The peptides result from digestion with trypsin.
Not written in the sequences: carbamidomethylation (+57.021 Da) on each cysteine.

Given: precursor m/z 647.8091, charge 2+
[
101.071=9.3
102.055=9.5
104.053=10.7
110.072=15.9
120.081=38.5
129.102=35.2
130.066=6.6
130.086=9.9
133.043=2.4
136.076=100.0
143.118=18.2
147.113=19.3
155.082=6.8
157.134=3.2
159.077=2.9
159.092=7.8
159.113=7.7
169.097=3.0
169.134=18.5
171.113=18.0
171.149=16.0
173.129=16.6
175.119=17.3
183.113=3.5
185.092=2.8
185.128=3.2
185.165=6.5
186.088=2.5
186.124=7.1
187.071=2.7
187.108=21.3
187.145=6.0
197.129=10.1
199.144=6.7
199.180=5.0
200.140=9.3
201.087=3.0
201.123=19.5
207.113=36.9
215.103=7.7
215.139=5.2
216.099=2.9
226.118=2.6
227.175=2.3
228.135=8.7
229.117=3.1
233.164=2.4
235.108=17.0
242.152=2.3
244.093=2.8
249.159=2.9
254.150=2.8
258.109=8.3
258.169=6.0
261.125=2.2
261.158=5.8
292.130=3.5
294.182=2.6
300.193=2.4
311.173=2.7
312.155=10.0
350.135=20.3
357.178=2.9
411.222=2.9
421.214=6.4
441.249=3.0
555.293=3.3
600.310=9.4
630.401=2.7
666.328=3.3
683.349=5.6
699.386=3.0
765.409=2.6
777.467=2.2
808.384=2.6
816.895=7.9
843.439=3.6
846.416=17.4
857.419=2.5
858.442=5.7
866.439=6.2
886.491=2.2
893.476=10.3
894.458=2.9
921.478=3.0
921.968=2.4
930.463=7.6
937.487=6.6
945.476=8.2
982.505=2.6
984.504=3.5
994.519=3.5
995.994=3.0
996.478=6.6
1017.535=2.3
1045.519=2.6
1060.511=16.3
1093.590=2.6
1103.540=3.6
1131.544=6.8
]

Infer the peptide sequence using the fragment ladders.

The neutral mass of the precursor (m/z 647.8091, 2+) is 1293.604 Da.

Series: y; read from: C-terminus; start: water plus a proton (19.018):
y1 147.113: +128.095 = K
y2 294.182: +147.069 = F
y3 441.249: +147.067 = F
y4 555.293: +114.044 = N
y5 683.349: +128.056 = Q
y6 846.416: +163.067 = Y
y7 945.476: +99.060 = V
y8 1060.511: +115.035 = D
y9 1131.544: +71.033 = A
Whole peptide (MH+) minus the last y ion: 163.07 = Y

b series from the N-terminal end, starting value H+ (1.007):
b2 235.108: +234.101 = maybe A + Y, or F + S, or H + P; order not shown
b3 350.135: +115.027 = D

The peptide YADVYQNFFK is the match, with a theoretical mass of 1293.603 Da.

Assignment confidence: 0.99
Matched peaks: 147.113 is y1, 294.182 is y2, 441.249 is y3, 555.293 is y4, 683.349 is y5, 846.416 is y6, 945.476 is y7, 1060.511 is y8, 1131.544 is y9, 235.108 is b2, 350.135 is b3, 129.102 is y1-18, 130.086 is y1-17, 666.328 is y5-17, 207.113 is a2, 101.071 is imm(Q), 120.081 is imm(F), 136.076 is imm(Y)